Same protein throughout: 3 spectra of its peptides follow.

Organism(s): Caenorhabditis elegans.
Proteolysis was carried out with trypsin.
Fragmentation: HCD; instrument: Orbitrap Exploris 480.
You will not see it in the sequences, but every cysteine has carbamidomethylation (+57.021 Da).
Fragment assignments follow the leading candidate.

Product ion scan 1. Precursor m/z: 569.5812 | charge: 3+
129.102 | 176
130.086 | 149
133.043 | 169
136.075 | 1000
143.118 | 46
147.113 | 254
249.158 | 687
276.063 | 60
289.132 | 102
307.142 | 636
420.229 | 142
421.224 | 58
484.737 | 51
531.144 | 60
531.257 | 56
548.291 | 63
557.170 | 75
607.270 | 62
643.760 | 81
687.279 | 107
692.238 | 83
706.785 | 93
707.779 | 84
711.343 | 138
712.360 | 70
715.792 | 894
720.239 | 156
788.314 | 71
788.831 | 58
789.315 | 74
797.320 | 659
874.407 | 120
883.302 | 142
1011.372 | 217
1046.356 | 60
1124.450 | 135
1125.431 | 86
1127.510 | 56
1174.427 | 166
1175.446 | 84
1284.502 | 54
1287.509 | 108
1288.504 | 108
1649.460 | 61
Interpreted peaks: y1-H2O+ at 129.102 | y1-NH3+ at 130.086 | imm C(cam) at 133.043 | imm Y at 136.075 | y1+ at 147.113 | a2+ at 249.158 | internal CD at 276.063 | y2-H2O+ at 289.132 | y2+ at 307.142 | y3+ at 420.229 | y4-NH3+ at 531.257 | y4+ at 548.291 | y9++ at 643.760 | y10++ at 687.279 | y11-H2O++ at 706.785 | y5+ at 711.343 | y11++ at 715.792 | y12-H2O++ at 788.314 | y12++ at 797.320 | y6+ at 874.407 | b10+ at 1287.509 | b10+ isotope at 1288.504
Candidate: IYGSCDHYYQICK (secure, 99%)

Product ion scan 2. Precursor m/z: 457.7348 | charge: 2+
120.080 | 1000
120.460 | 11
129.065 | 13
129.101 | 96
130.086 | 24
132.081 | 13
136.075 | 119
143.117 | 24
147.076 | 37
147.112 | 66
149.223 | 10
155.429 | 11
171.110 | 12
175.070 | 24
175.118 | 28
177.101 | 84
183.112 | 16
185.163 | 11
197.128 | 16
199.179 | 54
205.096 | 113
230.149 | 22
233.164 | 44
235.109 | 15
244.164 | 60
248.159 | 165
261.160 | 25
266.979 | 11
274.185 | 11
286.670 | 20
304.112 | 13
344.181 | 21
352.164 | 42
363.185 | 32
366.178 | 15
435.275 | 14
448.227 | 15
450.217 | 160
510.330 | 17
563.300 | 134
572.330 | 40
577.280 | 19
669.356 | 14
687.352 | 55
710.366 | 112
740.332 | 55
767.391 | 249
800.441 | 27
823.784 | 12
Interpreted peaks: imm F at 120.080 | y1-H2O+ at 129.101 | y1-NH3+ at 130.086 | y1+ at 147.112 | a2+ at 177.101 | b2+ at 205.096 | y2-H2O+ at 230.149 | internal FI-CO at 233.164 | y2+ at 248.159 | internal FI at 261.160 | internal SDT at 304.112 | b3+ at 352.164 | y3+ at 363.185 | y4+ at 450.217 | y5+ at 563.300 | y6+ at 710.366 | y7+ at 767.391
Candidate: FGFISDTK (secure, 99%)

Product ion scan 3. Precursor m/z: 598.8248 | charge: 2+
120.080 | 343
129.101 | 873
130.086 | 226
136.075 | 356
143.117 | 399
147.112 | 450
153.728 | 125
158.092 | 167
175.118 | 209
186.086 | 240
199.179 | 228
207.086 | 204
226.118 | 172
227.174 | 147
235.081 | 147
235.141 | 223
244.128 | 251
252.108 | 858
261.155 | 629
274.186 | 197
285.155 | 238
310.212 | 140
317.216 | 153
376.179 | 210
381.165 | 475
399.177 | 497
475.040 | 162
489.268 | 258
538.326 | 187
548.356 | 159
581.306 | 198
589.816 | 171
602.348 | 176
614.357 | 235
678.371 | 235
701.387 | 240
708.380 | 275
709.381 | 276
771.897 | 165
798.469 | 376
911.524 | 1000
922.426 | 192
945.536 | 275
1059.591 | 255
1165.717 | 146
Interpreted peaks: imm F at 120.080 | y1-H2O+ at 129.101 | y1-NH3+ at 130.086 | y1+ at 147.112 | internal LI-CO at 199.179 | internal LI at 227.174 | b2-NH3+ at 235.081 | y2-NH3+ at 244.128 | b2+ at 252.108 | y2+ at 261.155 | internal PVL at 310.212 | y3+ at 376.179 | b3-H2O+ at 381.165 | b3+ at 399.177 | y4+ at 489.268 | p-H2O++ at 589.816 | y5+ at 602.348 | b6+ at 708.380 | y7+ at 798.469 | y8+ at 945.536
Candidate: HNFPVLIDNK (secure, 99%)

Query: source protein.
NADAR domain-containing protein (CELE_F40F8.11, Q0G828).

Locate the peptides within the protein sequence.
HNFPVLIDNK (242-251), IYGSCDHYYQICK (252-264), FGFISDTK (460-467).

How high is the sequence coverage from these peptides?
7% of the protein: 31 of 472 residues.